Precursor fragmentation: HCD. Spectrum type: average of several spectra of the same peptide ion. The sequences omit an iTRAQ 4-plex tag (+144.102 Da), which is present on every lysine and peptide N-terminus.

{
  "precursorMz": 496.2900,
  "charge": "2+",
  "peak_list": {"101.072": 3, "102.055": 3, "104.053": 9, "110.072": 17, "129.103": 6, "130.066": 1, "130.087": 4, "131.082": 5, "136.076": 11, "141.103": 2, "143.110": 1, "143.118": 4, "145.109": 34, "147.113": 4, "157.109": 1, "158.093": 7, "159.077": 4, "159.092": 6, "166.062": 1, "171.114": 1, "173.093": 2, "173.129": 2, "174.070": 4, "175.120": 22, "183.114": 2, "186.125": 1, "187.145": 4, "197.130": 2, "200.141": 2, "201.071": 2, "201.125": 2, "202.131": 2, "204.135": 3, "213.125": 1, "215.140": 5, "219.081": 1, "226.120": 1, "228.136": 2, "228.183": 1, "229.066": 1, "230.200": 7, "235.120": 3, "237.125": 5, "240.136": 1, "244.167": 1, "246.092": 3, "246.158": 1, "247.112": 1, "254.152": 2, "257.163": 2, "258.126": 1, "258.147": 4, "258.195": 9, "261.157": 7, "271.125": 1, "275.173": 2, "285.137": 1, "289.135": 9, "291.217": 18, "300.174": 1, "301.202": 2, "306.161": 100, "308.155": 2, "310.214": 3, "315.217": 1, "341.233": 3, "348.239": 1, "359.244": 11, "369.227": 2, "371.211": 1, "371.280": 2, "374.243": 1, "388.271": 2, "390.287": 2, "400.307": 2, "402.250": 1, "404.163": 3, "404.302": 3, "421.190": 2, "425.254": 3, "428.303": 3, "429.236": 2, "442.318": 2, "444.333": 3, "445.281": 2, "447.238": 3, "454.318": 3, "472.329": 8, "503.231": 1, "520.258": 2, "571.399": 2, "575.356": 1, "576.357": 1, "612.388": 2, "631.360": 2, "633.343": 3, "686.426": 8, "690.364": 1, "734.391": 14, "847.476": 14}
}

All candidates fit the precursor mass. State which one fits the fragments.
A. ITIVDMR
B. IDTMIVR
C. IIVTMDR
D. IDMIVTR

A fits best. Matching the b and y ions to the spectrum gives 11 for A, 3 for B, 6 for C and 3 for D.

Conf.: high
Assigned peaks:
104.053: immonium M
145.109: cleaved tag
157.109: y1-H2O+
158.093: y1-NH3+
175.120: y1+
187.145: internal TI-CO
197.130: internal TI-H2O
215.140: internal TI
230.200: a1+
258.195: b1+
289.135: y2-NH3+
306.161: y2+
341.233: b2-H2O+
359.244: b2+
404.163: y3-NH3+
421.190: y3+
429.236: internal TIVD
444.333: a3+
454.318: b3-H2O+
472.329: b3+
503.231: y4-NH3+
520.258: y4+
571.399: b4+
633.343: y5+
686.426: b5+
734.391: y6+